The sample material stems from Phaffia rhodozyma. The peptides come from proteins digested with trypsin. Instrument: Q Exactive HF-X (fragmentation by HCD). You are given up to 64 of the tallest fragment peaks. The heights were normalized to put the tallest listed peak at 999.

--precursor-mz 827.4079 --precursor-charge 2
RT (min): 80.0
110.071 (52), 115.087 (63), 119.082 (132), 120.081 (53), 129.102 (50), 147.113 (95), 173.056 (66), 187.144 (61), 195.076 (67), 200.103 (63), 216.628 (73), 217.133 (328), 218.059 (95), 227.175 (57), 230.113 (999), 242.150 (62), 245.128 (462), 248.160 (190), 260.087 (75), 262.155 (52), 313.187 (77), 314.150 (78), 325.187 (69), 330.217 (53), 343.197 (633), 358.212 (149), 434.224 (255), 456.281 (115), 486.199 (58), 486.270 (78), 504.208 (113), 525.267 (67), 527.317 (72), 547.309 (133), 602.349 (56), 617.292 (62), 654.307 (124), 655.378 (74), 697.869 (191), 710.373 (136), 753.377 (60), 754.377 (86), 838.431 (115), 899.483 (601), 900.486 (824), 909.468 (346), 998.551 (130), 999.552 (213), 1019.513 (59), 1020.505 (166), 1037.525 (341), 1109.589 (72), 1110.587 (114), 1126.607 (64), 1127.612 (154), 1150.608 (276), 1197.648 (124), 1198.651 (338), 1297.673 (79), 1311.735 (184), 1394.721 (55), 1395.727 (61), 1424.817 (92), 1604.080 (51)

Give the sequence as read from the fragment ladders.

In neutral form, the 2+ precursor at m/z 827.4079 has a mass of 1652.801 Da.

Beginning at water plus a proton (19.018), read the y ions from the C-terminus:
y1 147.113: +128.095 = K
y2 248.160: +101.047 = T
y ion 434.224: +186.064 = tentatively W, or A + D, or E + G, order unknown
y ion 547.309: +113.085 = L/I
y ion 710.373: +163.064 = Y
y ion 838.431: +128.058 = Q
y ion 909.468: +71.037 = A
y ion 1037.525: +128.057 = Q
y ion 1150.608: +113.083 = L/I
y ion 1297.673: +147.065 = F
y ion 1394.721: +97.048 = P
Interval from the last y ion to the full peptide (MH+): 259.09 = tentatively C(+57.02) + V, or M + Q, order unknown

b series from the N-terminal end, starting value H+ (1.007):
b2 173.056: +172.049 = tentatively D + G, order unknown
b3 260.087: +87.031 = S
b5 504.208: +244.121 = tentatively F + P, or L/I + M, order unknown
b6 617.292: +113.084 = L/I

These singly charged ions give only part of the sequence: {172.049}SPFLQAQYL{186.064}TK. L is written for L/I.

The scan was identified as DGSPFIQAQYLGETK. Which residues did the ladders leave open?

The gap of 172.049 is DG, calculated 172.048.
The gap of 186.064 is GE, calculated 186.064.
The whole peptide comes to 1652.805 Da, against 1652.801 measured.

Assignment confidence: 0.99
Matched peaks: y8+ 909.468; y9+ 1037.525; y10+ 1150.608; y4+ 434.224; y12++ 697.869; y2+ 248.160; y9-NH3+ 1020.505; int PFI 358.212; y6+ 710.373; y5+ 547.309; y7+ 838.431; b5+ 504.208; y1+ 147.113; y11+ 1297.673; int PFIQ 486.270; int IQA 313.187; b3+ 260.087; b2+ 173.056; b6+ 617.292; y12+ isotope 1395.727; y9-H2O+ 1019.513; b5-H2O+ 486.199; y12+ 1394.721; immonium F 120.081; y1-H2O+ 129.102